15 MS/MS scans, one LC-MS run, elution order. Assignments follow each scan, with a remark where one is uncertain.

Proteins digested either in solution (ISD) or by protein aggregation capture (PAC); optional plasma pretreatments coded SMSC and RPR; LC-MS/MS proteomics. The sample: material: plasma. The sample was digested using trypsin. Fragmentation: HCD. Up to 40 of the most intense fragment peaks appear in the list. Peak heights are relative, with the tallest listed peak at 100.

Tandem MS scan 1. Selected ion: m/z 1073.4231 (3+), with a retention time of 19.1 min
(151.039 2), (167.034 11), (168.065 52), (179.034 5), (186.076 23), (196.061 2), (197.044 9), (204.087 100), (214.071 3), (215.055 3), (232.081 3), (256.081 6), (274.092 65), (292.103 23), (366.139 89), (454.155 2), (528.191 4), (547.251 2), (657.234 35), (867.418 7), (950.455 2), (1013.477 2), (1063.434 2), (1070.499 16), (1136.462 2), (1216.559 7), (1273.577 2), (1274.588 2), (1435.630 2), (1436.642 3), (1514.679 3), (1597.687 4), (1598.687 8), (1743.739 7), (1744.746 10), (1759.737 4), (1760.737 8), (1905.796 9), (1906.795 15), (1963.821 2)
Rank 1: no peptide assigned
Neutral mass: 3217.247 Da

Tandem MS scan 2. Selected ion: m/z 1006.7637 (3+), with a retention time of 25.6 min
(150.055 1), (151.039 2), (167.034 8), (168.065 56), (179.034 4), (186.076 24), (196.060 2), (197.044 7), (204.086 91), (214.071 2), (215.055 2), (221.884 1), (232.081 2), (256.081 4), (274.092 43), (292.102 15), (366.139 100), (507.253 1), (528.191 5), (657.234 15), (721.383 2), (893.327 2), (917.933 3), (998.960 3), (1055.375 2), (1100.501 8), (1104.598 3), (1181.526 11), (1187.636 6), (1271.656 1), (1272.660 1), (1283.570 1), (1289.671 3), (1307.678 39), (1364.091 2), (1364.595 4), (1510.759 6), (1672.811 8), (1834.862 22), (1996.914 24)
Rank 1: GLN[Glycan:HexNAc4Hex5NeuAc1]VTLSSTGR, probable
Modified residues: an N-glycan of composition HexNAc4Hex5NeuAc1 on N3; Elemental formula: C118H200N20O70; Neutral mass: 3017.269 Da
Peaks accounted for: {"168.065": "ox HexNAc-2H2O", "186.076": "ox HexNAc-H2O", "204.086": "ox HexNAc", "274.092": "ox NeuAc-H2O", "292.102": "ox NeuAc", "366.139": "ox HexHexNAc", "507.253": "y5", "528.191": "ox Hex2HexNAc", "657.234": "ox HexHexNAcNeuAc", "721.383": "y7", "917.933": "Y4^2", "998.960": "Y5^2", "1104.598": "Y0", "1307.678": "Y1", "1510.759": "Y2", "1672.811": "Y3", "1834.862": "Y4", "1996.914": "Y5"}

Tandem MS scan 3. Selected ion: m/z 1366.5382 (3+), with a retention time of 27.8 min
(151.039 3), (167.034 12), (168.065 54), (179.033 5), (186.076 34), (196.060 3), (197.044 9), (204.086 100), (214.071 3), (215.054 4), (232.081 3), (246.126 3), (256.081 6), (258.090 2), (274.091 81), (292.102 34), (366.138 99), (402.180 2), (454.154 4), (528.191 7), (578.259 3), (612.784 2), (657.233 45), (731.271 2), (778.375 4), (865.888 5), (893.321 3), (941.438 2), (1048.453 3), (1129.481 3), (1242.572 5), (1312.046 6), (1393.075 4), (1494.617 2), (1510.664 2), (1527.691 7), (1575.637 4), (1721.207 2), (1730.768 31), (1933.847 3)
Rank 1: C[Carbamidomethyl]IQAN[Glycan:HexNAc5Hex6NeuAc2]YSLMENGK, probable
Modified residues: carbamidomethylation on C1 and an N-glycan of composition HexNAc5Hex6NeuAc2 on N5; Elemental formula: C161H261N25O93S2; Neutral mass: 4096.593 Da
Peaks accounted for: {"168.065": "ox HexNAc-2H2O", "186.076": "ox HexNAc-H2O", "204.086": "ox HexNAc", "246.126": "a2", "274.091": "ox NeuAc-H2O", "292.102": "ox NeuAc", "366.138": "ox HexHexNAc", "402.180": "b3", "528.191": "ox Hex2HexNAc", "578.259": "y5", "657.233": "ox HexHexNAcNeuAc", "778.375": "y7", "865.888": "Y1^2", "941.438": "y8", "1048.453": "Y3^2", "1129.481": "Y4^2", "1527.691": "Y0", "1730.768": "Y1", "1933.847": "Y2"}

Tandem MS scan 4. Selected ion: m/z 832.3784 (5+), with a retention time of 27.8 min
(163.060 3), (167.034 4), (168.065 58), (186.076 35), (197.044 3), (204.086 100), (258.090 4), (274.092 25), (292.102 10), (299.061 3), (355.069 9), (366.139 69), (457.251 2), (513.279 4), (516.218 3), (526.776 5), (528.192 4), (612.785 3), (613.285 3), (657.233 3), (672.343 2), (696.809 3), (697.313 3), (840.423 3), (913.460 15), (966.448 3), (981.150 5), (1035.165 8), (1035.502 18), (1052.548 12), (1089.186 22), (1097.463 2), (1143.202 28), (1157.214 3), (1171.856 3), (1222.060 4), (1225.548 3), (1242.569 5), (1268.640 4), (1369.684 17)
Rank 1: unidentified
Neutral mass: 4156.856 Da

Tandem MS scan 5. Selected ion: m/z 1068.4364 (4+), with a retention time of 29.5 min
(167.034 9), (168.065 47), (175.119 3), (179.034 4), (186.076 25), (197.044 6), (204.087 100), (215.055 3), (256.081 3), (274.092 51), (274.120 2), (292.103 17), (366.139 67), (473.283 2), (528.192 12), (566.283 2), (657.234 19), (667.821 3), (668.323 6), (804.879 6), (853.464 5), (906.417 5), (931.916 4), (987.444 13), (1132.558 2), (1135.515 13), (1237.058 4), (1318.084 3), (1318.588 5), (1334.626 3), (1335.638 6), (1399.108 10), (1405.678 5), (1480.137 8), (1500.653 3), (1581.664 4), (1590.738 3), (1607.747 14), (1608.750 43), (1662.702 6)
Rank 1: none found
Neutral mass: 4269.716 Da

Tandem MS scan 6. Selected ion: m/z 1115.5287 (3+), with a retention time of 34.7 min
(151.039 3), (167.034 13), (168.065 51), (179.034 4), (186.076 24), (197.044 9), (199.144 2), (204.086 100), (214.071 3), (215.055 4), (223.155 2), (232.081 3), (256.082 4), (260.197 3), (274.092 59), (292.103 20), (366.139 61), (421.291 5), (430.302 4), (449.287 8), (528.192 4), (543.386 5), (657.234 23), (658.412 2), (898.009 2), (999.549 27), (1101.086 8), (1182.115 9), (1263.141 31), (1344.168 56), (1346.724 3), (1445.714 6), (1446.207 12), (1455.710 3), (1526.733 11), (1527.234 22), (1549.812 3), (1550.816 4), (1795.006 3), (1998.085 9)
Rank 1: VVLHPN[Glycan:HexNAc3Hex4NeuAc1]YSQVDIGLIK with an M+1 precursor, probable
Modified residues: an N-glycan of composition HexNAc3Hex4NeuAc1 on N6; Elemental formula: C142H231N25O66; Neutral mass: 3343.564 Da (M+1 peak)
Peaks accounted for: {"168.065": "ox HexNAc-2H2O", "186.076": "ox HexNAc-H2O", "199.144": "b2", "204.086": "ox HexNAc", "260.197": "y2", "274.092": "ox NeuAc-H2O", "292.103": "ox NeuAc", "366.139": "ox HexHexNAc", "421.291": "a4", "430.302": "y4", "449.287": "b4", "528.192": "ox Hex2HexNAc", "543.386": "y5", "657.234": "ox HexHexNAcNeuAc", "658.412": "y6", "898.009": "Y0^2", "999.549": "Y1^2", "1101.086": "Y2^2", "1182.115": "Y3^2", "1263.141": "Y4^2", "1344.168": "Y5^2", "1346.724": "y12", "1795.006": "Y0", "1998.085": "Y1"}

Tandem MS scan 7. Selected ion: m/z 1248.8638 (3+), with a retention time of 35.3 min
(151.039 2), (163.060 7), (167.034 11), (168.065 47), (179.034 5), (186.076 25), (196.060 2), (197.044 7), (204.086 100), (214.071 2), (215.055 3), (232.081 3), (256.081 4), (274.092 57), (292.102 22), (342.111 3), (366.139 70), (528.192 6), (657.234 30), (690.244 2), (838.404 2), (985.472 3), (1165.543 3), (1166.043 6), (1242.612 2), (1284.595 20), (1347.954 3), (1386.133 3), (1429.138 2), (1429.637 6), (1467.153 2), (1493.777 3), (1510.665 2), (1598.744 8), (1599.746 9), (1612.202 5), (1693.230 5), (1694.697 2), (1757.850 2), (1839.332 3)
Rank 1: unknown
Neutral mass: 3743.570 Da

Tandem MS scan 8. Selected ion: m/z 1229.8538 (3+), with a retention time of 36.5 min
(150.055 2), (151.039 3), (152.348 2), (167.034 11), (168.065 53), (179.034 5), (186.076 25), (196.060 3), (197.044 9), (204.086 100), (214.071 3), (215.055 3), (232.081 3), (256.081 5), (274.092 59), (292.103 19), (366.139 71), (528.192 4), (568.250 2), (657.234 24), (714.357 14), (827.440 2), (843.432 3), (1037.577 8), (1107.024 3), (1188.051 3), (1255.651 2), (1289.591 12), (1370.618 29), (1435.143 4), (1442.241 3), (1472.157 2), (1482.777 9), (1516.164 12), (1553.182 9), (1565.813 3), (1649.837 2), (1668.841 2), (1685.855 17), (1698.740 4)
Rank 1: N[Glycan:HexNAc4Hex5NeuAc2]LSMPLLPADFHK, probable
Modified residues: an N-glycan of composition HexNAc4Hex5NeuAc2 on N1; Elemental formula: C152H243N23O79S; Neutral mass: 3686.540 Da
Peaks accounted for: {"168.065": "ox HexNAc-2H2O", "186.076": "ox HexNAc-H2O", "204.086": "ox HexNAc", "274.092": "ox NeuAc-H2O", "292.103": "ox NeuAc", "366.139": "ox HexHexNAc", "528.192": "ox Hex2HexNAc", "568.250": "int(PADFH)", "657.234": "ox HexHexNAcNeuAc", "714.357": "y6", "827.440": "y7", "843.432": "Y1^2", "1037.577": "y9", "1107.024": "Y4^2", "1188.051": "Y5^2", "1255.651": "y11", "1482.777": "Y0", "1685.855": "Y1"}

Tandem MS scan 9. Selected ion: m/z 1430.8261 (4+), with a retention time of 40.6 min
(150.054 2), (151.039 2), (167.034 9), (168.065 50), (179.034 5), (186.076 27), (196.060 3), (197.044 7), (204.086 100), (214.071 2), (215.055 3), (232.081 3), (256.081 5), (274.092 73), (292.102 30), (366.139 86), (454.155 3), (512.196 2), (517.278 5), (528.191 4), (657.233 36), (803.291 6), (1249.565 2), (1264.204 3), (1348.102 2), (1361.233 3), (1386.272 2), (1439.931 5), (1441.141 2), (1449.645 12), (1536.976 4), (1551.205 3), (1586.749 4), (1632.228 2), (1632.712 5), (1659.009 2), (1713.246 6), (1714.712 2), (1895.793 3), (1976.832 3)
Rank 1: no confident match
Neutral mass: 5719.275 Da

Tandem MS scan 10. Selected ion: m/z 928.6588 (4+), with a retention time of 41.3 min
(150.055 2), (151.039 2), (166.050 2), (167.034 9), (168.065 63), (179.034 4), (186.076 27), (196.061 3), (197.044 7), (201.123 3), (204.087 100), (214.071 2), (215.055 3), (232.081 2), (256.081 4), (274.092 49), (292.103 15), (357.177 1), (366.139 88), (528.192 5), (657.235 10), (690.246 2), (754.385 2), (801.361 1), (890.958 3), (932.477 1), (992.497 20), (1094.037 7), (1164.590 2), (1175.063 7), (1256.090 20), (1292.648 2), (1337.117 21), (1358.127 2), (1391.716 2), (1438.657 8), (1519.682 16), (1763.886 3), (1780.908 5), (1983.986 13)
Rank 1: DLQSLEDILHQVENK with an N-glycan of about 1931 Da, composition not settled, probable
Neutral mass: 3710.606 Da
Peaks accounted for: {"168.065": "ox HexNAc-2H2O", "186.076": "ox HexNAc-H2O", "201.123": "a2", "204.087": "ox HexNAc", "357.177": "b3", "366.139": "ox HexHexNAc", "528.192": "ox Hex2HexNAc", "754.385": "y6", "801.361": "b7", "890.958": "Y0^2", "992.497": "Y1^2", "1094.037": "Y2^2", "1164.590": "b10", "1175.063": "Y3^2", "1256.090": "Y4^2", "1292.648": "b11", "1337.117": "Y5^2", "1391.716": "b12", "1780.908": "Y0", "1983.986": "Y1"}

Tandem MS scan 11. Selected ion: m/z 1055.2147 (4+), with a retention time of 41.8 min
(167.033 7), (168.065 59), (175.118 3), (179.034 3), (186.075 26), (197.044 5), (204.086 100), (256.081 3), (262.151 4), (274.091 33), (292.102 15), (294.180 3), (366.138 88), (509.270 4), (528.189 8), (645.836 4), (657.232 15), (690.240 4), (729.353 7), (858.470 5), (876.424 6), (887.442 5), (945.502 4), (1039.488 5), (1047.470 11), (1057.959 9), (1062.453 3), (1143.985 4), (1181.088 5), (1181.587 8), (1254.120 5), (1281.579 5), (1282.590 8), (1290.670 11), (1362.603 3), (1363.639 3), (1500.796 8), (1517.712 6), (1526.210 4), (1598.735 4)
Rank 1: N[Glycan:HexNAc4Hex5Fuc1NeuAc1]VSEDLPLPTFSPTLLGDSR, probable
Modified residues: an N-glycan of composition HexNAc4Hex5Fuc1NeuAc1 on N1; Elemental formula: C174H281N29O90; Neutral mass: 4216.830 Da
Peaks accounted for: {"168.065": "ox HexNAc-2H2O", "175.118": "y1", "186.075": "ox HexNAc-H2O", "204.086": "ox HexNAc", "262.151": "y2", "274.091": "ox NeuAc-H2O", "292.102": "ox NeuAc", "366.138": "ox HexHexNAc", "528.189": "ox Hex2HexNAc", "645.836": "y12^2", "657.232": "ox HexHexNAcNeuAc", "858.470": "y8", "945.502": "y9", "1181.088": "Y1^2", "1181.587": "Y1^2 isotope", "1254.120": "Y1+Fuc^2", "1290.670": "y12", "1500.796": "y14"}

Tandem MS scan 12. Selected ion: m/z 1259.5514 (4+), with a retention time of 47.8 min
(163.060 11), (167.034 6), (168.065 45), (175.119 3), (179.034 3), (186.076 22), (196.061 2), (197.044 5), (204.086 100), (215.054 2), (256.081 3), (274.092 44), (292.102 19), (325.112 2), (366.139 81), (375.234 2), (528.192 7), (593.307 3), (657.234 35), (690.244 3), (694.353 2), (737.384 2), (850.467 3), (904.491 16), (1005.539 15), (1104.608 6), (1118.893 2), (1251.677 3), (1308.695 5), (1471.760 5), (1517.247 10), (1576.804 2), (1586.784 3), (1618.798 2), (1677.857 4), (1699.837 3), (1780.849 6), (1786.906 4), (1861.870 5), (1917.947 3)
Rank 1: AN[Glycan:HexNAc4Hex5NeuAc2]LSSQALQMSLDYGFVTPLTSMSIR, probable
Modified residues: an N-glycan of composition HexNAc4Hex5NeuAc2 on N2; Elemental formula: C207H336N38O101S2; Neutral mass: 5034.176 Da
Peaks accounted for: {"168.065": "ox HexNAc-2H2O", "175.119": "y1", "186.076": "ox HexNAc-H2O", "204.086": "ox HexNAc", "274.092": "ox NeuAc-H2O", "292.102": "ox NeuAc", "366.139": "ox HexHexNAc", "375.234": "y3", "528.192": "ox Hex2HexNAc", "593.307": "y5", "657.234": "ox HexHexNAcNeuAc", "694.353": "y6", "904.491": "y8", "1005.539": "y9", "1104.608": "y10", "1251.677": "y11", "1308.695": "y12", "1471.760": "y13", "1517.247": "Y1^2", "1586.784": "y14", "1618.798": "Y2^2", "1780.849": "Y4^2", "1786.906": "y16", "1861.870": "Y5^2", "1917.947": "y17"}

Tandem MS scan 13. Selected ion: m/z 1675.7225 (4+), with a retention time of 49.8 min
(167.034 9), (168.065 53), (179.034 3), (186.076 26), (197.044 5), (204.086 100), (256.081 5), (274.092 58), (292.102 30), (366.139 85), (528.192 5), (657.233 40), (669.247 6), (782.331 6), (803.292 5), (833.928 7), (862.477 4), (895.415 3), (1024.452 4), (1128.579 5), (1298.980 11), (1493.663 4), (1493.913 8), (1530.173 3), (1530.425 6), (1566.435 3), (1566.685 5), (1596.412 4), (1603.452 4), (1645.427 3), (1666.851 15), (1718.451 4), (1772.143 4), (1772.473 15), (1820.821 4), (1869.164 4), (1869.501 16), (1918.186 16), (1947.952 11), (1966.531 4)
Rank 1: no peptide assigned
Neutral mass: 6698.861 Da

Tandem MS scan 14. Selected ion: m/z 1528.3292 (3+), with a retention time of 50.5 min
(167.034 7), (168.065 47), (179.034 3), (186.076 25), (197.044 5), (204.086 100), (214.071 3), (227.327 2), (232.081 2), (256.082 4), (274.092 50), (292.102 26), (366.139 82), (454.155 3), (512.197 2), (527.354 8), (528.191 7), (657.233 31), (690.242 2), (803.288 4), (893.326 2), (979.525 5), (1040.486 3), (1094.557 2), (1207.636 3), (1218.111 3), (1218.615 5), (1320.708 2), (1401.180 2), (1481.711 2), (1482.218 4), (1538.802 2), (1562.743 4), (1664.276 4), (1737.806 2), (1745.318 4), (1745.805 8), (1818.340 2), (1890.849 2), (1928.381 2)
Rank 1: AFITN[Glycan:HexNAc4Hex5Fuc1NeuAc2]FSMIIDGMTYPGIIK, probable
Modified residues: an N-glycan of composition HexNAc4Hex5Fuc1NeuAc2 on N5; Elemental formula: C194H308N28O93S2; Neutral mass: 4581.966 Da
Peaks accounted for: {"168.065": "ox HexNAc-2H2O", "186.076": "ox HexNAc-H2O", "204.086": "ox HexNAc", "274.092": "ox NeuAc-H2O", "292.102": "ox NeuAc", "366.139": "ox HexHexNAc", "512.197": "ox HexHexNAcFuc", "527.354": "y5", "528.191": "ox Hex2HexNAc", "657.233": "ox HexHexNAcNeuAc", "979.525": "y9", "1094.557": "y10", "1207.636": "y11", "1218.111": "Y1^2", "1218.615": "Y1^2 isotope", "1320.708": "y12", "1481.711": "Y4^2", "1482.218": "Y4^2 isotope", "1538.802": "y14", "1562.743": "Y5^2"}

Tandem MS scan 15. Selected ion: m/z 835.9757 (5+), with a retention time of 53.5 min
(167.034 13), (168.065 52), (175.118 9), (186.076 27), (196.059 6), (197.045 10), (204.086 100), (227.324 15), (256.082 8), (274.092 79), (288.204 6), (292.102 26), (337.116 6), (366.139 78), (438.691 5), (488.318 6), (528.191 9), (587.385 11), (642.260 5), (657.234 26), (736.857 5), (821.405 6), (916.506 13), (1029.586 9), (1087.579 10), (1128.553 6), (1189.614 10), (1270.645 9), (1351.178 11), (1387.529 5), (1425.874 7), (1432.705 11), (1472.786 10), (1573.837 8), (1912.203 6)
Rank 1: AVN[Glycan:HexNAc4Hex5NeuAc2]ITSENLIDDVVSLIR, probable
Modified residues: an N-glycan of composition HexNAc4Hex5NeuAc2 on N3; Elemental formula: C169H283N29O91; Neutral mass: 4174.842 Da
Peaks accounted for: {"168.065": "ox HexNAc-2H2O", "175.118": "y1", "186.076": "ox HexNAc-H2O", "204.086": "ox HexNAc", "274.092": "ox NeuAc-H2O", "288.204": "y2", "292.102": "ox NeuAc", "366.139": "ox HexHexNAc", "488.318": "y4", "528.191": "ox Hex2HexNAc", "587.385": "y5", "657.234": "ox HexHexNAcNeuAc", "916.506": "y8", "1029.586": "y9", "1087.579": "Y1^2", "1351.178": "Y4^2", "1472.786": "y13", "1573.837": "y14"}